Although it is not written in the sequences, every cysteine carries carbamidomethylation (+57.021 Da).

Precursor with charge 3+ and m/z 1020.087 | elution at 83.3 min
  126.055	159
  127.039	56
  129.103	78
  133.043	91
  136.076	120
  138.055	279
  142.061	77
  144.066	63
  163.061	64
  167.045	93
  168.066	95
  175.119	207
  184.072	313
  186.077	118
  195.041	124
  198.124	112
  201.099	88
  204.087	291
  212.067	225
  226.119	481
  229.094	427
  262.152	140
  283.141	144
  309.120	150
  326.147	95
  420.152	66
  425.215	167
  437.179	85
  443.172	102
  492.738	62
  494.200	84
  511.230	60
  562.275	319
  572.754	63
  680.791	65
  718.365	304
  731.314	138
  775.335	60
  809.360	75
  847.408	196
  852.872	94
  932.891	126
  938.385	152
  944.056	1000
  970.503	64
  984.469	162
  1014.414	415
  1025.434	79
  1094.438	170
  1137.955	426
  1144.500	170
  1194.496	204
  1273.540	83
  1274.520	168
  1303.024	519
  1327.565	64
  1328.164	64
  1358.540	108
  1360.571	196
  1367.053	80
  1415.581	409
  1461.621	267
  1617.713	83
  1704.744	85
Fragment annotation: 175.119 y1 +R, 262.152 y2 +S, 425.215 y3 +Y, 562.275 y4 +H, 718.365 y6 +GV, 847.408 y7 +E, 984.469 y8 +H, 492.738 y8^2, 1144.500 y9 +C, 572.754 y9^2, 1273.540 y10 +E, 1360.571 y11 +S, 680.791 y11^2, 1461.621 y12 +T, 731.314 y12^2, 1617.713 y14 +GV, 809.360 y14^2, 1704.744 y15 +S, 852.872 y15^2, 932.891 y16^2 +C, 1014.414 y17^2 +Y, 1094.438 y18^2 +C, 1137.955 y19^2 +S, 1194.496 y20^2 +L, 1274.520 y21^2 +C, 1303.024 y22^2 +G, 1367.053 y23^2 +Q, 1415.581 y24^2 +P, 944.056 y24^3, 229.094 b2 +NN, 326.147 b3 +P, 511.230 b5 +QG, 1358.540 y23-NH3^2, 212.067 b2-NH3, 309.120 b3-NH3, 437.179 b4-NH3, 494.200 b5-NH3, 201.099 a2, 198.124 PQ-CO internal, 226.119 PQ internal, 283.141 PQG internal, 443.172 PQGC internal, 133.043 immonium C(cam), 136.076 immonium Y
First choice: NNPQGCLSCYCSGVTSECHEGVHYSR (high, 99%)
Modifications: only the fixed ones
Formula: C122H184N40O45S4
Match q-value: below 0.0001

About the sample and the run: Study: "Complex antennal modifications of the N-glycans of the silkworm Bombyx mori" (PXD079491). In terms of species, the sample is from Bombyx mori. Conditions of this sample: extract: HILIC glycopeptide enrichment, trypsin in-solution digest. Protease used: trypsin. Instrument: Q Exactive HF, HCD.